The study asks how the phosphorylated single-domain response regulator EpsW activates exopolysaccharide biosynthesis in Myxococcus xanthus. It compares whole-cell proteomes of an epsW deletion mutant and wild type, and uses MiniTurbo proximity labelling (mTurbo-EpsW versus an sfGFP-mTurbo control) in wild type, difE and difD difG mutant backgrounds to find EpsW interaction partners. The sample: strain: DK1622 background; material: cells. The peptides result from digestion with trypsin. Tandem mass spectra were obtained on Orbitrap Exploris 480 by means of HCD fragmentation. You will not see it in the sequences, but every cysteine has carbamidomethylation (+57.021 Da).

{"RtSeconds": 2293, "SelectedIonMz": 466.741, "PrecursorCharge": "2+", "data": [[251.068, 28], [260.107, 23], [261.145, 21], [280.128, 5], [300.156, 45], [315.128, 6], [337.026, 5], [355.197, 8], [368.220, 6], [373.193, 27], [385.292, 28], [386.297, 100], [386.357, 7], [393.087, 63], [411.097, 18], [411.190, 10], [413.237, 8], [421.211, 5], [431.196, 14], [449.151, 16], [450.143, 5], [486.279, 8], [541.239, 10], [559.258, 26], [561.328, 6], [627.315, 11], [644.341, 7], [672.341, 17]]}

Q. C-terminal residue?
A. Glutamate, symbol E.

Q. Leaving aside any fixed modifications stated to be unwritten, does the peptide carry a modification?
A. No, there is none to report.

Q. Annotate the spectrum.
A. 261.145: y2, 300.156: b3, 431.196: b4, 559.258: b5, 672.341: b6, 541.239: b5-H2O, 644.341: a6, 373.193: int LMQ, 486.279: int LMQL

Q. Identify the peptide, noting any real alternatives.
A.
  ADLMQLLE (98%)

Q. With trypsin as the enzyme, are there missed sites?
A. None present.

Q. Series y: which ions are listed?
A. y2.